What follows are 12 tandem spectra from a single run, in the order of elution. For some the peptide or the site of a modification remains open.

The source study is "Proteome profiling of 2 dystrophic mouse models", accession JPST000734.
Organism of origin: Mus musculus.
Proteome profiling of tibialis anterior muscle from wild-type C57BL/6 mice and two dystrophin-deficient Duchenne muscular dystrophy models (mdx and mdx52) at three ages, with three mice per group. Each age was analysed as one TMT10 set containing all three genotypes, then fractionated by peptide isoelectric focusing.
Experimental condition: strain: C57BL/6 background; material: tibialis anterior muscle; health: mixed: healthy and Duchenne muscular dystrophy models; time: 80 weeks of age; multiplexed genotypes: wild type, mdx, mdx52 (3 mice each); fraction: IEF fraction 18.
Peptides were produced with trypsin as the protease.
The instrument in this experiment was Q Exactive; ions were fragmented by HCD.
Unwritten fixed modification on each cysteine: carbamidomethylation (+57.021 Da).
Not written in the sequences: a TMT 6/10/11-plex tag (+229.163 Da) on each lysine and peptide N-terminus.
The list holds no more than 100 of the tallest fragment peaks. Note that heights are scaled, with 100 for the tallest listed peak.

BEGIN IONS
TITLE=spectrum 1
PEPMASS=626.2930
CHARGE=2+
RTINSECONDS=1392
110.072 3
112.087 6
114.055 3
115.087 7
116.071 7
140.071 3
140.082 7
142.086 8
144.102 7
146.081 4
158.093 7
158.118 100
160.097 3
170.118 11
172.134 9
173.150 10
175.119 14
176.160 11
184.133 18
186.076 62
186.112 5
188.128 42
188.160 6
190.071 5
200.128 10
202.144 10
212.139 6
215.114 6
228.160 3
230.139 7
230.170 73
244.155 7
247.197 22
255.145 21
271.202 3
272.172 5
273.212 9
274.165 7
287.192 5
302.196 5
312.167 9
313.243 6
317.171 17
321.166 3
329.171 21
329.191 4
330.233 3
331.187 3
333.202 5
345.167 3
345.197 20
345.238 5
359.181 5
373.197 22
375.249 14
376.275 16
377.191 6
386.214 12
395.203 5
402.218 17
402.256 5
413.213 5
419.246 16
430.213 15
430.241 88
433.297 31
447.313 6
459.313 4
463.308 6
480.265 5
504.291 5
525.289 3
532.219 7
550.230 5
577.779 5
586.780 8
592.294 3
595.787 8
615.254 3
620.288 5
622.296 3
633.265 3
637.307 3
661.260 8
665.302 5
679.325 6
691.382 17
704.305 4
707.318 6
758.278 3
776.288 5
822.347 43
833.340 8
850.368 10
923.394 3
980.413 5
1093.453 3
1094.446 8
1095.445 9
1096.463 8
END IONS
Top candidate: GDW[Dioxidation]SDTGPR
Confidence in the match: probable
Formula: C49[13C]4H79N14[15N]O20
Share of listed intensity explained: 30%
Source protein: DDB1- and CUL4-associated factor 6 (Dcaf6, Q9DC22)
Residues: 314-322
Taxon: Mus musculus
Annotation:
* 112.087 = imm(R-NH3)
* 158.093 = y1-NH3
* 175.119 = y1
* 230.170 = tag ion
* 255.145 = y2-NH3
* 272.172 = y2
* 287.192 = b1
* 312.167 = y3-NH3
* 329.191 = y3
* 402.218 = b2
* 413.213 = y4-NH3
* 430.241 = y4
* 592.294 = a3
* 620.288 = b3
* 679.325 = a4
* 707.318 = b4
* 822.347 = b5
* 833.340 = y7-NH3
* 850.368 = y7
* 923.394 = b6
* 980.413 = b7

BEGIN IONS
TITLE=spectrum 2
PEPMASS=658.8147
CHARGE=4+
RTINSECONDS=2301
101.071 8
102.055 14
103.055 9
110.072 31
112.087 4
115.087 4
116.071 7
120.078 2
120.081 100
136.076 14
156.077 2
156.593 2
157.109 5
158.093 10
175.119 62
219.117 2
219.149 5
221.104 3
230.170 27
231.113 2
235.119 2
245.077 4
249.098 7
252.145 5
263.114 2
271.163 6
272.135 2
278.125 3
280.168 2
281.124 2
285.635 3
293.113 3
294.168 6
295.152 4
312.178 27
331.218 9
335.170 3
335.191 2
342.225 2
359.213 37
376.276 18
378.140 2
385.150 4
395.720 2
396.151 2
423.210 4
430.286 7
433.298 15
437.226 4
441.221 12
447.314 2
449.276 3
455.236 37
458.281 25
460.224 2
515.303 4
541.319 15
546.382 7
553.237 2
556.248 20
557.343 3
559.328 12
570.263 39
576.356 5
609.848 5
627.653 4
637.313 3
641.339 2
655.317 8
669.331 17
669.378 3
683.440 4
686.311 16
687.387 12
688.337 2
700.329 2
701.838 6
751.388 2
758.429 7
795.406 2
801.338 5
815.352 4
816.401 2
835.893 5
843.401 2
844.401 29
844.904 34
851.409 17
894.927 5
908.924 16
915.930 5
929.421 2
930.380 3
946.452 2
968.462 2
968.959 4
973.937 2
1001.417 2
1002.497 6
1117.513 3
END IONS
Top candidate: EVTQAEDDRELGDEFVDE[Methyl]HR
Confidence in the match: likely
Competing matches: EVTQAEDDRELGDEFVD[Methyl]EHR, unlikely
Same sequence; the site is what is uncertain.
Source protein: Fibronectin type III and SPRY domain-containing protein 2 (Fsd2, Q8BZ52)
Residues: 47-66
Taxon: Mus musculus
Annotation, taking the likeliest candidate:
* 101.071 = imm(Q)
* 102.055 = imm(E)
* 110.072 = imm(H)
* 112.087 = imm(R-NH3)
* 120.081 = imm(F)
* 156.593 = y2^2+
* 157.109 = y1-H2O
* 158.093 = y1-NH3
* 175.119 = y1
* 219.117 = y3-H2O^2+
* 230.170 = tag ion
* 245.077 = int. ED
* 263.114 = int. E[Methyl]H-H2O
* 272.135 = int. DR
* 281.124 = int. E[Methyl]H
* 285.635 = y4^2+
* 294.168 = y2-H2O
* 295.152 = y2-NH3
* 312.178 = y2
* 331.218 = a1
* 335.170 = y5^2+
* 359.213 = b1
* 378.140 = int. DE[Methyl]H-H2O
* 396.151 = int. DE[Methyl]H
* 430.286 = a2
* 437.226 = y3-H2O
* 455.236 = y3
* 458.281 = b2
* 541.319 = b3-H2O
* 553.237 = y4-NH3
* 559.328 = b3
* 570.263 = y4
* 637.313 = b9^2+
* 669.331 = y5
* 669.378 = b4-H2O
* 687.387 = b4
* 701.838 = b10^2+
* 758.429 = b5
* 816.401 = y6
* 835.893 = b13-NH3^2+
* 844.401 = b13^2+
* 844.904 = b13^2+ M+1
* 908.924 = b14^2+
* 973.937 = b15-NH3^2+
* 1002.497 = b7
* 1117.513 = b8

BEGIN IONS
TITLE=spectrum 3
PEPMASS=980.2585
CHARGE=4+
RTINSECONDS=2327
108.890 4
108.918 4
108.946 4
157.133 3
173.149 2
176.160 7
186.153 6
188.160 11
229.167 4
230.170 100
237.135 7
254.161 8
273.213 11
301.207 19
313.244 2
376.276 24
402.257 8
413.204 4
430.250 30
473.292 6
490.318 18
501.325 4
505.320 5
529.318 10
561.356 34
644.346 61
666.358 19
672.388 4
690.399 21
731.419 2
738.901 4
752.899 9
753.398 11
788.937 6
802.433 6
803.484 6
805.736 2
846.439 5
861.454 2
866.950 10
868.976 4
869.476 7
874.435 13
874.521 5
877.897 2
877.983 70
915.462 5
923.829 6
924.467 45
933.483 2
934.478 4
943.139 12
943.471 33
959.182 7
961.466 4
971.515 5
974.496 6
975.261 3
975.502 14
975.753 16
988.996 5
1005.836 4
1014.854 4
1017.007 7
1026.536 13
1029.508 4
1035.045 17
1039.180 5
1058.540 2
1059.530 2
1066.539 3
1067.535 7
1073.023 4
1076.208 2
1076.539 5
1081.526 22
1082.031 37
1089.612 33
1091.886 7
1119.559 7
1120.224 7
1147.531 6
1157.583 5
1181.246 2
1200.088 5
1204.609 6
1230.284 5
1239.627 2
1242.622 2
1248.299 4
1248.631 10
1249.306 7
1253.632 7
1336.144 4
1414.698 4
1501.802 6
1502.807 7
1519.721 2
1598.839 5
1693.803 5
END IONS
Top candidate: AEVDTESGEKVEDQGEPRPSLDAGSAIEANK selected as M+2
Confidence in the match: confident
Formula: C156[13C]12H274N41[15N]3O62
Share of listed intensity explained: 78%
Source protein: Isoform 2 of Sarcalumenin (Srl, Q7TQ48-1)
Residues: 298-328
Taxon: Mus musculus
Annotation:
* 230.170 = tag ion
* 254.161 = int. PR
* 273.213 = a1
* 301.207 = b1
* 376.276 = y1
* 402.257 = a2
* 413.204 = int. PSLD
* 430.250 = b2
* 473.292 = y2-NH3
* 490.318 = y2
* 501.325 = a3
* 529.318 = b3
* 561.356 = y3
* 644.346 = b4
* 666.358 = int. PRPSLD
* 672.388 = y4-H2O
* 690.399 = y4
* 752.899 = b10^2+
* 753.398 = b10^2+ M+1
* 802.433 = b11^2+
* 803.484 = y5
* 805.736 = b18^3+
* 846.439 = a6
* 866.950 = b12^2+
* 868.976 = y15-H2O^2+
* 869.476 = y15-NH3^2+
* 874.435 = b6
* 874.521 = y6
* 877.983 = y15^2+
* 915.462 = b13-H2O^2+
* 923.829 = y22^3+
* 924.467 = b13^2+
* 943.139 = b22^3+
* 943.471 = b22^3+ M+1
* 961.466 = b7
* 975.261 = parent-H2O^4+
* 975.502 = parent-NH3^4+
* 975.753 = parent-NH3^4+ M+1
* 1017.007 = b15^2+
* 1026.536 = y18-NH3^2+
* 1035.045 = y18^2+
* 1073.023 = b16-NH3^2+
* 1076.208 = b27^3+
* 1076.539 = b27^3+ M+1
* 1081.526 = b16^2+
* 1082.031 = b16^2+ M+1
* 1089.612 = y9
* 1147.531 = b9
* 1501.802 = y13
* 1502.807 = y13 M+1

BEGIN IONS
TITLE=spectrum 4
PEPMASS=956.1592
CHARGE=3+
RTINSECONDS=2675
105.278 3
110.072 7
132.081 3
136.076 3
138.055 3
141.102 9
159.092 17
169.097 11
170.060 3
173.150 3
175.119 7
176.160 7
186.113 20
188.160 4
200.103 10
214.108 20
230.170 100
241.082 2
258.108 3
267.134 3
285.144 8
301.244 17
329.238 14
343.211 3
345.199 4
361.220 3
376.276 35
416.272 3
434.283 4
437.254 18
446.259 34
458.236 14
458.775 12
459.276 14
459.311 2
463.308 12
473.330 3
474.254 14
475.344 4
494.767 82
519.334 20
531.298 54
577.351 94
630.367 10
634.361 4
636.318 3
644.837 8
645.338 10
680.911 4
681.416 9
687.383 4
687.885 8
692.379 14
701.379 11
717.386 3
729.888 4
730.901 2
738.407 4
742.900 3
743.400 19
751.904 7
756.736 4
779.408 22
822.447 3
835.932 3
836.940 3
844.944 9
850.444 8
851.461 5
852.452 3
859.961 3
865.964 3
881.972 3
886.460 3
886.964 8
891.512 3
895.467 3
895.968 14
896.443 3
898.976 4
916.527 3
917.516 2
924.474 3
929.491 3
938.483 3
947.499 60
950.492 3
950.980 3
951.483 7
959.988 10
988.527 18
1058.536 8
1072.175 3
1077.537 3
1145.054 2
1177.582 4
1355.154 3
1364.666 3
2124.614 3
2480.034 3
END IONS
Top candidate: VSDVSRDSVNLTWTEPASDGGSK selected as M+1
Confidence in the match: confident
Formula: C116[13C]8H199N31[15N]2O44
Share of listed intensity explained: 70%
Source protein: Titin (Ttn, A2ASS6)
Residues: 32919-32941
Taxon: Mus musculus
Annotation:
* 141.102 = int. PA-CO
* 159.092 = imm(W)
* 169.097 = int. PA
* 230.170 = tag ion
* 301.244 = a1
* 329.238 = b1
* 343.211 = int. VSR
* 376.276 = y1
* 416.272 = b2
* 437.254 = b6^2+
* 458.236 = int. DVSR
* 463.308 = y2
* 474.254 = y8^2+
* 494.767 = b7^2+
* 531.298 = b3
* 577.351 = y4
* 630.367 = b4
* 644.837 = b10^2+
* 645.338 = b10^2+ M+1
* 692.379 = y5
* 701.379 = b11^2+
* 742.900 = b12-H2O^2+
* 743.400 = b12-H2O^2+ M+1
* 751.904 = b12^2+
* 779.408 = y6
* 835.932 = b13-H2O^2+
* 844.944 = b13^2+
* 850.444 = y7
* 886.460 = b14-H2O^2+
* 886.964 = b14-H2O^2+ M+1
* 895.467 = b14^2+
* 895.968 = y15^2+
* 929.491 = y8-H2O
* 947.499 = y8
* 950.980 = b15-H2O^2+
* 951.483 = b15-NH3^2+
* 959.988 = b15^2+
* 988.527 = b7
* 1058.536 = b8-NH3
* 1145.054 = b19^2+
* 1177.582 = y10

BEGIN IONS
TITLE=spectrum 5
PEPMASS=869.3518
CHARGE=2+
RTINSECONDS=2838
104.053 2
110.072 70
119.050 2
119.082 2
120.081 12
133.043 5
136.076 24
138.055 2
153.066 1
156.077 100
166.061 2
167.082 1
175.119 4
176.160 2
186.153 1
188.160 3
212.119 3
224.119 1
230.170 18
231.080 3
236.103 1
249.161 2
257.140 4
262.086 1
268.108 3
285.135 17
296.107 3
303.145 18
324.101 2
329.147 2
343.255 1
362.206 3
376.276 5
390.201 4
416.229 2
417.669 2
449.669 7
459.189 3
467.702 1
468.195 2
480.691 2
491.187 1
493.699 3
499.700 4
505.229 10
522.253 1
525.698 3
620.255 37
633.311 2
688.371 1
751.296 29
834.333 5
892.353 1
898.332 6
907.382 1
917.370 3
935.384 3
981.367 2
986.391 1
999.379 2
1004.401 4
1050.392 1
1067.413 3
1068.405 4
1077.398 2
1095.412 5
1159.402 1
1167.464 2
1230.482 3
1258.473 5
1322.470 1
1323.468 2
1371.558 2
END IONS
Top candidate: CDDMM[Oxidation]TCYLFH
Confidence in the match: confident
Formula: C70[13C]4H109N16[15N]O23S4
Share of listed intensity explained: 79%
Cleavage: one end was not made by the enzyme
Annotation:
* 104.053 = imm(M)
* 110.072 = imm(H)
* 120.081 = imm(F)
* 133.043 = imm(C(cam))
* 136.076 = imm(Y)
* 156.077 = y1
* 230.170 = tag ion
* 262.086 = int. TC
* 285.135 = y2-H2O
* 296.107 = int. CY-CO
* 303.145 = y2
* 324.101 = int. CY
* 362.206 = a1
* 390.201 = b1
* 416.229 = y3
* 505.229 = b2
* 620.255 = b3
* 751.296 = b4
* 834.333 = b5-CH4SO
* 898.332 = b5
* 935.384 = b6-CH4SO
* 981.367 = b6-H2O
* 999.379 = b6
* 1095.412 = b7-CH4SO
* 1159.402 = b7
* 1258.473 = b8-CH4SO
* 1322.470 = b8
* 1323.468 = b8 M+1
* 1371.558 = b9-CH4SO

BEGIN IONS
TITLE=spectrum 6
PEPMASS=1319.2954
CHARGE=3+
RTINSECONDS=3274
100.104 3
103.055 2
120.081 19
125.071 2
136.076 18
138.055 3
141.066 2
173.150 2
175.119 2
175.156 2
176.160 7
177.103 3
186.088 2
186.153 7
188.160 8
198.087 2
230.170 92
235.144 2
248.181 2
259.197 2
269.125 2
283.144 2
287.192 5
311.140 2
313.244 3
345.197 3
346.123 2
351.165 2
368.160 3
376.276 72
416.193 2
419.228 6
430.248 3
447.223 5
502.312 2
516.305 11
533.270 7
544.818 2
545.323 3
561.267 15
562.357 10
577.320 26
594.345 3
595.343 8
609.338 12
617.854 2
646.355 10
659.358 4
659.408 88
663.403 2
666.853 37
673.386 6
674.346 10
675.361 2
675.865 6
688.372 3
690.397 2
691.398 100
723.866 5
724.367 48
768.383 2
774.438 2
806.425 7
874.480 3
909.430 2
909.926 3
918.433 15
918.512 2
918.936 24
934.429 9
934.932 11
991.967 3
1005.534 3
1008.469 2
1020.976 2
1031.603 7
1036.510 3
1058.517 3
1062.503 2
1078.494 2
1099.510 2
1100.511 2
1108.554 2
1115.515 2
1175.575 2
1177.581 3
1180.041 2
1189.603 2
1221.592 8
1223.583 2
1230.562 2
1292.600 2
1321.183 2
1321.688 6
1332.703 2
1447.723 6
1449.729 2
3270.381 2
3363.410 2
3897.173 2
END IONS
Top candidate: GCNIKGEDDSWDFGTGAGFYVNATEDPW[Dioxidation]K
Confidence in the match: probable
Formula: C167[13C]12H258N39[15N]3O57S
Share of listed intensity explained: 69%
Source protein: S-formylglutathione hydrolase (Esd, Q9R0P3)
Residues: 87-115
Taxon: Mus musculus
Annotation:
* 120.081 = imm(F)
* 136.076 = imm(Y)
* 186.088 = int. NA
* 230.170 = tag ion
* 259.197 = a1
* 283.144 = int. FY-CO
* 287.192 = b1
* 311.140 = int. FY
* 346.123 = int. TED
* 368.160 = int. GFY
* 376.276 = y1
* 419.228 = a2
* 447.223 = b2
* 516.305 = b5^2+
* 533.270 = a3
* 544.818 = b6^2+
* 545.323 = b6^2+ M+1
* 561.267 = b3
* 577.320 = y2-NH3
* 594.345 = y2
* 609.338 = b7^2+
* 646.355 = a4
* 659.358 = int. KGED
* 666.853 = b8^2+
* 673.386 = y3-H2O
* 674.346 = b4
* 691.398 = y3
* 724.367 = b9^2+
* 806.425 = y4
* 909.430 = b12-H2O^2+
* 909.926 = b12-NH3^2+
* 918.433 = b12^2+
* 918.936 = b12^2+ M+1
* 991.967 = b13^2+
* 1031.603 = b5
* 1036.510 = y6
* 1099.510 = b16^2+
* 1221.592 = y8
* 1332.703 = b8
* 1447.723 = b9

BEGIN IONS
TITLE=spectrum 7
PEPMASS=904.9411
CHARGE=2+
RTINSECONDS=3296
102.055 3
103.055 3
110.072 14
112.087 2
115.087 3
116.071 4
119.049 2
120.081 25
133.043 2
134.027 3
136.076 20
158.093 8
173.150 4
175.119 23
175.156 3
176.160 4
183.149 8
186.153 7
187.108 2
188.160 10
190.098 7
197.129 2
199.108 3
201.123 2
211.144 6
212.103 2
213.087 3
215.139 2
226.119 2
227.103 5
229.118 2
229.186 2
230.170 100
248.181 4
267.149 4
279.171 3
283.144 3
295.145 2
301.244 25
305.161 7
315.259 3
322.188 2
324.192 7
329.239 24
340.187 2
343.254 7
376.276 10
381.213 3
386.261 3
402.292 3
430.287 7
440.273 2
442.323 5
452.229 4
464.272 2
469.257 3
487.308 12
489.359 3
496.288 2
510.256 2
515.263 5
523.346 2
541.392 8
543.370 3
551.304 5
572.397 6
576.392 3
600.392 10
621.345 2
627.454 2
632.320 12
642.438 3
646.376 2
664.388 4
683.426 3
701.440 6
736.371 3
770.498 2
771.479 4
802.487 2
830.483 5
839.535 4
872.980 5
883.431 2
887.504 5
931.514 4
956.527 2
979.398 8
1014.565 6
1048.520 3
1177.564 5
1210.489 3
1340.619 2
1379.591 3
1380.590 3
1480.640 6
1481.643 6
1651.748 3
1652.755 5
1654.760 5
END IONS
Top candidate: no peptide assigned

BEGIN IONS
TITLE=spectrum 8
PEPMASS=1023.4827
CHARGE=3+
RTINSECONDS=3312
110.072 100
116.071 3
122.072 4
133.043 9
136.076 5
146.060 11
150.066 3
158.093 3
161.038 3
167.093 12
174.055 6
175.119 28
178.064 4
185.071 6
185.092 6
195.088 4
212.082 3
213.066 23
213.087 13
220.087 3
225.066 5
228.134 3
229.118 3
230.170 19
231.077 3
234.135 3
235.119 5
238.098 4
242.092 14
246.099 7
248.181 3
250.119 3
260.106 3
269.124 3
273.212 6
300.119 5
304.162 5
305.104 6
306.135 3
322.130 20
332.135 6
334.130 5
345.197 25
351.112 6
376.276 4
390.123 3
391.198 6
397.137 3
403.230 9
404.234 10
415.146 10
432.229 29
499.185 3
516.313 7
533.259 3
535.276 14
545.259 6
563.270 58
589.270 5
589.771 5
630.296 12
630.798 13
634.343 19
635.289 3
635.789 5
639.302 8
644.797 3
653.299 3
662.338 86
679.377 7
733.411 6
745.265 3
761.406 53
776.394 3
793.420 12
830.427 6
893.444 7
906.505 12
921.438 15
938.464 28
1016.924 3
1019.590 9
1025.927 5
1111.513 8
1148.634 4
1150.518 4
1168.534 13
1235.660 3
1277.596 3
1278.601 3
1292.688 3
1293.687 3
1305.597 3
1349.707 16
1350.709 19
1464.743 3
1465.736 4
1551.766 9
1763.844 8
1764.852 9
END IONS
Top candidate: DSMVVCW[Trp->Kynurenin]GHPDSDGGSEIINYIVER
Confidence in the match: probable
Formula: C128[13C]4H203N34[15N]O45S2
Share of listed intensity explained: 73%
Source protein: Titin (Ttn, A2ASS6)
Residues: 23458-23482
Taxon: Mus musculus
Annotation:
* 110.072 = imm(H)
* 133.043 = imm(C(cam))
* 136.076 = imm(Y)
* 158.093 = y1-NH3
* 167.093 = int. GH-CO
* 175.119 = y1
* 185.092 = int. PD-CO
* 195.088 = int. GH
* 213.087 = int. PD
* 228.134 = int. IN
* 229.118 = int. VE
* 230.170 = tag ion
* 235.119 = int. HP
* 260.106 = int. VC
* 300.119 = int. PDS
* 304.162 = y2
* 345.197 = b1
* 351.112 = int. CW[Trp->Kynurenin]
* 391.198 = int. INY
* 403.230 = y3
* 404.234 = a2
* 415.146 = int. PDSD
* 432.229 = b2
* 516.313 = y4
* 535.276 = a3
* 545.259 = b3-H2O
* 563.270 = b3
* 634.343 = a4
* 653.299 = b9^2+
* 662.338 = b4
* 679.377 = y5
* 733.411 = a5
* 761.406 = b5
* 776.394 = y14^2+
* 793.420 = y6
* 893.444 = a6
* 906.505 = y7
* 921.438 = b6
* 1019.590 = y8
* 1111.513 = b7
* 1148.634 = y9
* 1150.518 = b8-H2O
* 1168.534 = b8
* 1235.660 = y10
* 1277.596 = a9
* 1278.601 = a9 M+1
* 1292.688 = y11
* 1293.687 = y11 M+1
* 1305.597 = b9
* 1349.707 = y12
* 1350.709 = y12 M+1
* 1464.743 = y13
* 1465.736 = y13 M+1
* 1551.766 = y14
* 1763.844 = y16
* 1764.852 = y16 M+1

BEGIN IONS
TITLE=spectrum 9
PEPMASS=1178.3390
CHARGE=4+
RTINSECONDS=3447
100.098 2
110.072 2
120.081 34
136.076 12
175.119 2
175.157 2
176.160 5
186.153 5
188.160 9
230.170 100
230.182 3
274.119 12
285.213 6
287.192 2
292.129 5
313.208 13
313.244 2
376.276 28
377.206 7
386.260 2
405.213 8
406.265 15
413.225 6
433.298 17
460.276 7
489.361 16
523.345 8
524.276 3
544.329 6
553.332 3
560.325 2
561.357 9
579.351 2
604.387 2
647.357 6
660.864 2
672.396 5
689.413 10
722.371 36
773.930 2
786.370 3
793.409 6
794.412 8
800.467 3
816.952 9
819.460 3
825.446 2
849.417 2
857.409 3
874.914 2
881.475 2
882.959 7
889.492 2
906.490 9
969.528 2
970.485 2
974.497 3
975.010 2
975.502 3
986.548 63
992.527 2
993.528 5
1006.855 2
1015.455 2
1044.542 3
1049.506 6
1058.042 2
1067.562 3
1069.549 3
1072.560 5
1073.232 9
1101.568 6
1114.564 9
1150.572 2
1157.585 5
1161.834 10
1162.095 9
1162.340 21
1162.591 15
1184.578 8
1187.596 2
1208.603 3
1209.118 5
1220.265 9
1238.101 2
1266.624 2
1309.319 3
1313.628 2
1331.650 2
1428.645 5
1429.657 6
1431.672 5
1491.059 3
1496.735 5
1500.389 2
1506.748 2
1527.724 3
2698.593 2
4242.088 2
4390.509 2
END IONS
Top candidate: M[Oxidation]FFDALYDEDVVKEDAFYSWESSKDPAEQQGK selected as M+3
Confidence in the match: confident
Formula: C202[13C]16H320N42[15N]4O67S
Share of listed intensity explained: 57%
Source protein: Eukaryotic translation initiation factor 4 gamma 1 (Eif4g1, Q6NZJ6)
Residues: 1544-1575
Taxon: Mus musculus
Annotation:
* 120.081 = imm(F)
* 136.076 = imm(Y)
* 230.170 = tag ion
* 376.276 = y1
* 377.206 = b1
* 433.298 = y2
* 460.276 = b2-CH4SO
* 524.276 = b2
* 544.329 = y3-NH3
* 560.325 = int. SKD
* 561.357 = y3
* 647.357 = int. SSKD
* 672.396 = y4-NH3
* 689.413 = y4
* 722.371 = b4-CH4SO
* 786.370 = b4
* 793.409 = b5-CH4SO
* 794.412 = b5-CH4SO M+1
* 816.952 = y11^2+
* 857.409 = b5
* 881.475 = y12^2+
* 889.492 = y6
* 906.490 = b6-CH4SO
* 969.528 = y7-NH3
* 970.485 = b6
* 986.548 = y7
* 1069.549 = b7-CH4SO
* 1072.560 = y22^3+
* 1101.568 = y8
* 1184.578 = b8-CH4SO
* 1208.603 = y17^2+
* 1313.628 = b9-CH4SO
* 1428.645 = b10-CH4SO
* 1429.657 = b10-CH4SO M+1
* 1527.724 = b11-CH4SO

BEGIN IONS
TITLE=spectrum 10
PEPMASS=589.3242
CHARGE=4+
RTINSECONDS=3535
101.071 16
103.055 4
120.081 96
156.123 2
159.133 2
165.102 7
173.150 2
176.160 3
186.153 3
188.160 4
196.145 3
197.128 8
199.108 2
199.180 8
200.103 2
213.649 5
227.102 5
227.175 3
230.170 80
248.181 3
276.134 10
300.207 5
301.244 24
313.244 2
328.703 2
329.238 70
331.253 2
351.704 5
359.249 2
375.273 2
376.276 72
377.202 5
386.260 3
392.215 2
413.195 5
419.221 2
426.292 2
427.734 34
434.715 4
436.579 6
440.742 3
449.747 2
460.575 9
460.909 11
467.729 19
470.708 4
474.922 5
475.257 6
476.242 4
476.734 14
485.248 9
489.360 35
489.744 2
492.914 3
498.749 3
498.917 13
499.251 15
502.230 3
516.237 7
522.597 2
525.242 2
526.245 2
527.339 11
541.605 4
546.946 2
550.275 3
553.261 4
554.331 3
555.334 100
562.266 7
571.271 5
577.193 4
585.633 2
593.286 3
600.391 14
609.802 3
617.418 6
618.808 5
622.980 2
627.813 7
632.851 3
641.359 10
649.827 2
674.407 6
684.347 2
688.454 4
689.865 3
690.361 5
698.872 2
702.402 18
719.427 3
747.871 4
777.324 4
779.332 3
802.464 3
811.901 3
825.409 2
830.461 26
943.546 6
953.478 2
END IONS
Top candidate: VPEFQLLIGDDATAQLK and a calcium ion in place of two protons (+37.947 Da), position not fixed by the fragments
Confidence in the match: probable
Source protein: Mannose-6-phosphate isomerase (Mpi, Q924M7)
Residues: 164-180
Taxon: Mus musculus
Annotation:
* 101.071 = imm(Q)
* 120.081 = imm(F)
* 199.108 = int. PE-CO
* 199.180 = int. LL-CO
* 200.103 = int. AQ
* 227.102 = int. PE
* 227.175 = int. LL
* 230.170 = tag ion
* 276.134 = int. FQ
* 301.244 = a1
* 329.238 = b1
* 359.249 = y1-NH3
* 376.276 = y1
* 426.292 = b2
* 489.360 = y2
* 502.230 = int. PEFQ
* 527.339 = a3
* 555.334 = b3
* 593.286 = y9^2+
* 600.391 = y3-NH3
* 617.418 = y3
* 649.827 = y10^2+
* 674.407 = a4
* 688.454 = y4
* 702.402 = b4
* 802.464 = a5
* 830.461 = b5
* 943.546 = b6

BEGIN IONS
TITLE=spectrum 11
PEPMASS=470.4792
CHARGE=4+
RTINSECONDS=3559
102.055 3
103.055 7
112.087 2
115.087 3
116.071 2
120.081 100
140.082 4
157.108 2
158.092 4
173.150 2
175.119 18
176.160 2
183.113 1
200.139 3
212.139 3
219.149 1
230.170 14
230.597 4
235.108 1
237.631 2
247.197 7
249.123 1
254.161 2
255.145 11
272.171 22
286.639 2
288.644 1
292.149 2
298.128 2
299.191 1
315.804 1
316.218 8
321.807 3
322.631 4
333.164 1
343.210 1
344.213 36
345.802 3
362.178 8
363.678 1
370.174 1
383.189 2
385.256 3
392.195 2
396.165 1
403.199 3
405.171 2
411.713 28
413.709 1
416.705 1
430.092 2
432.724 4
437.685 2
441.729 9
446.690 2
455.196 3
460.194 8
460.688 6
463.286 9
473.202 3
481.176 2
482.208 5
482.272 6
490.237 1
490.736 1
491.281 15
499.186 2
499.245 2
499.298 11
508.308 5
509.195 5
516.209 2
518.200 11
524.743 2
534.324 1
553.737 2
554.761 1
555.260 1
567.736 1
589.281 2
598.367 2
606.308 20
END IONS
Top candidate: not identified

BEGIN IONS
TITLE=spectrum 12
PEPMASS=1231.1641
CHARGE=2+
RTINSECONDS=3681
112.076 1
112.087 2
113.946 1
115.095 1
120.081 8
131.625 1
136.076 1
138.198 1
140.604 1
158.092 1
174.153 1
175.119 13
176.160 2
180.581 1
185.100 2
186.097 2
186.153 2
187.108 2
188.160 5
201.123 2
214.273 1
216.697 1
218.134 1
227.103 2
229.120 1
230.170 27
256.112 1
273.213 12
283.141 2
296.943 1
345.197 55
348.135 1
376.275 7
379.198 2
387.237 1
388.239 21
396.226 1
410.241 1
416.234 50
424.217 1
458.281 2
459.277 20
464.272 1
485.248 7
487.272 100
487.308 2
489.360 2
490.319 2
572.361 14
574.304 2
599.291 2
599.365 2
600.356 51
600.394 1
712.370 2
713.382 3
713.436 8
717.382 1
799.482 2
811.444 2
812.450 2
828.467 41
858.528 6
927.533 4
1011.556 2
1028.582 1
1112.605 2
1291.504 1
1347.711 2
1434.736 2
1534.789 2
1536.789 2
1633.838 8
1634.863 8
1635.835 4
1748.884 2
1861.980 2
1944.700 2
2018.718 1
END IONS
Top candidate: DAAIIDVTSSFTSLVLD[Dehydrated]NVNR
Confidence in the match: probable
Formula: C105[13C]4H178N27[15N]O36
Share of listed intensity explained: 79%
Annotation:
* 112.087 = imm(R-NH3)
* 120.081 = imm(F)
* 158.092 = y1-NH3
* 175.119 = y1
* 201.123 = int. VT
* 229.120 = int. ID
* 230.170 = tag ion
* 345.197 = b1
* 388.239 = a2
* 416.234 = b2
* 424.217 = int. VLD[Dehydrated]N
* 459.277 = a3
* 485.248 = y4-NH3
* 487.272 = b3
* 572.361 = a4
* 599.291 = y5
* 600.356 = b4
* 712.370 = y6
* 713.436 = b5
* 811.444 = y7
* 828.467 = b6
* 927.533 = b7
* 1011.556 = y9
* 1028.582 = b8
* 1112.605 = y10
* 1534.789 = y14
* 1748.884 = y16
* 1861.980 = y17